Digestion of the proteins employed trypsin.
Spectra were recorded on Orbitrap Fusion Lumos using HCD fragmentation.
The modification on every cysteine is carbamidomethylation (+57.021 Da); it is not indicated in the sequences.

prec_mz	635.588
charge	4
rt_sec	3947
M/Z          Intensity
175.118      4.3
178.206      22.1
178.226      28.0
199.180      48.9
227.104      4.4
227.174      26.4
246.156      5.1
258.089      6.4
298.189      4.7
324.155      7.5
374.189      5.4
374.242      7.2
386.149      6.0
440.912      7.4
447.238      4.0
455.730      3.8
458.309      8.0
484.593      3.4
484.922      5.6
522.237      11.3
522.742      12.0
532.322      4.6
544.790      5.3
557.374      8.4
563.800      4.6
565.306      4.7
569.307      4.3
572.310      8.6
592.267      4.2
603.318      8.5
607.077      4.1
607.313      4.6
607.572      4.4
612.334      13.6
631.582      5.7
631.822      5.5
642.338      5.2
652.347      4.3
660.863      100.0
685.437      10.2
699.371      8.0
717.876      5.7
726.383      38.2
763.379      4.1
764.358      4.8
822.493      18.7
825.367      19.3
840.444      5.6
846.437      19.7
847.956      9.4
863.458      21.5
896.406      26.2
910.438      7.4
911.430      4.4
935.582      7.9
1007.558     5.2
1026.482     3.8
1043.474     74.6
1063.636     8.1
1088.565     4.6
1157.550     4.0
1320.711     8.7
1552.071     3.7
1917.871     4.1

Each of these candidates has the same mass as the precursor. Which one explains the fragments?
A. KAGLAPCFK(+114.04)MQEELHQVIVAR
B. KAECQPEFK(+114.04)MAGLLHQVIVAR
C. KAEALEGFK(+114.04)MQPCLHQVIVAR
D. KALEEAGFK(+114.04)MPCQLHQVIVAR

KALEEAGFK(+114.04)MPCQLHQVIVAR, candidate D. The b and y ion matches total 9 for A, 7 for B, 18 for C and 21 for D.

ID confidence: 0.99
Identified fragments:
m/z 175.118: y1
m/z 246.156: y2
m/z 258.089: internal PC
m/z 386.149: internal PCQ
m/z 440.912: y11+++
m/z 447.238: internal GFK(+114.04)
m/z 458.309: y4
m/z 484.593: y12+++
m/z 532.322: y9++
m/z 544.790: b9++
m/z 557.374: y5
m/z 565.306: y13+++
m/z 612.334: y10++
m/z 642.338: b6
m/z 652.347: y11-NH3++
m/z 660.863: y11++
m/z 685.437: y6
m/z 699.371: b7
m/z 717.876: y12-NH3++
m/z 726.383: y12++
m/z 822.493: y7
m/z 846.437: b8
m/z 935.582: y8
m/z 1063.636: y9
m/z 1088.565: b9
m/z 1320.711: y11